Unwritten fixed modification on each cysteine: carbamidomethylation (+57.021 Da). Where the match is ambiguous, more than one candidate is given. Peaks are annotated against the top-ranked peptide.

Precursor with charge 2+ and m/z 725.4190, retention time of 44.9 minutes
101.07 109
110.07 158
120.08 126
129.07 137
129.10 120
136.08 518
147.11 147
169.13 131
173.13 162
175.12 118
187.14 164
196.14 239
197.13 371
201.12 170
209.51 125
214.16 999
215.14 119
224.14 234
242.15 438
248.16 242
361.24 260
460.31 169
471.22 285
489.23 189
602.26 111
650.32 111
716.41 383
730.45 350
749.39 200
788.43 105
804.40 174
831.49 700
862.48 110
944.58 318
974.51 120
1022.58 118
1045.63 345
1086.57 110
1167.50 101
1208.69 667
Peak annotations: 101.07 = a1 | 129.10 = y1-H2O | 136.08 = Y immonium | 147.11 = y1 | 187.14 = int TL-CO | 197.13 = int TL-H2O | 214.16 = a2 | 215.14 = int TL | 224.14 = b2-H2O | 242.15 = b2 | 248.16 = y2 | 361.24 = y3 | 460.31 = y4 | 489.23 = b4-NH3 | 716.41 = precursor-H2O²⁺ | 730.45 = y7 | 831.49 = y8 | 944.58 = y9 | 1045.63 = y10 | 1208.69 = y11
Sequence: QIYTLTGNVVLTK
Posterior probability: 0.99
PTMs: none | Chemical formula: C66H112N16O20 | Calculated mass: 1448.8239 Da | Precursor mass error: -0.3 ppm | Matched intensity: 70% | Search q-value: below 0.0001 | Protein: Lipopolysaccharide export system protein LptA (lptA, Q0KEN2) | Position in protein: 56-68 | Measured neutral mass: 1448.823 Da | Stretches of unproven order: Q1-I2, G7-V9
Apparently also in the isolation window: HAGEIAAVIVEPVAGNM(+15.99)NLVR (3+, m/z 726.06): 175.12 = y1 | 650.32 = b7 | 749.39 = b8 | 862.48 = b9 | 1086.57 = y10

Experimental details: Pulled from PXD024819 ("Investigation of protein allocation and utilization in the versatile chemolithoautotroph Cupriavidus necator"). The sample was sourced from Cupriavidus necator H16. The sample: strain: H16 (DSM 428); genome: GCA_000009285.2; material: whole cells; setting: chemostat steady state; medium: minimal medium, ammonium limitation (fructose carbon source); dilution rate: 0.20 per hour. The protein sample was treated with trypsin for digestion. The spectra come from Q Exactive HF, and fragmentation was by HCD.